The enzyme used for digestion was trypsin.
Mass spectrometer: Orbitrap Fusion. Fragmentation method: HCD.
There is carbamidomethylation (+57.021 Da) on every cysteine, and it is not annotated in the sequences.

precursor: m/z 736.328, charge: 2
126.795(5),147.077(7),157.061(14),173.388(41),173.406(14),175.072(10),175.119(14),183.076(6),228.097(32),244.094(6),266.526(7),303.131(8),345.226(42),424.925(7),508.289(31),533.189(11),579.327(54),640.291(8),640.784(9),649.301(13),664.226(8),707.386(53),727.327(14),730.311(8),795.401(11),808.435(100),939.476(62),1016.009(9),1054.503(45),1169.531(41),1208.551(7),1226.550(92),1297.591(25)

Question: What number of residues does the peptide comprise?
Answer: Residues: 14.

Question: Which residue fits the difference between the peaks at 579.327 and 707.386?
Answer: Delta = 128.059; match: glutamine (Q) (residue mass 128.059).

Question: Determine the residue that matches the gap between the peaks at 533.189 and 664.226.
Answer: The gap is 131.037, which matches methionine (M), residue mass 131.040.

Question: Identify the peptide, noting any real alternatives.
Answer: {"SSAGDDMTQAYGLR": "very high"}

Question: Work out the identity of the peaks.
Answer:
* 808.435 = y7
* 1226.550 = y11
* 939.476 = y8
* 579.327 = y5
* 707.386 = y6
* 1054.503 = y9
* 345.226 = y3
* 1169.531 = y10
* 228.097 = b3-H2O
* 508.289 = y4
* 1297.591 = y12
* 727.327 = precursor-H2O++
* 157.061 = b2-H2O
* 175.119 = y1
* 649.301 = y12++
* 533.189 = b6
* 175.072 = b2
* 640.784 = y12-NH3++
* 303.131 = b4
* 640.291 = y12-H2O++
* 664.226 = b7
* 1208.551 = y11-H2O
* 147.077 = a2
* 244.094 = internal AGD

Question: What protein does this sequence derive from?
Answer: Double zinc ribbon (FEAC_27580, A0A0D8FQG7), residues 42 to 55.

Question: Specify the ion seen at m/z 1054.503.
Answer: The ion observed at m/z 1054.503 is y9. It represents the last 9 residues (DMTQAYGLR), charge 1+.

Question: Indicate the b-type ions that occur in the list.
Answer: b2, b4, b6 and b7.

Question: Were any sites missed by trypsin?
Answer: There are none.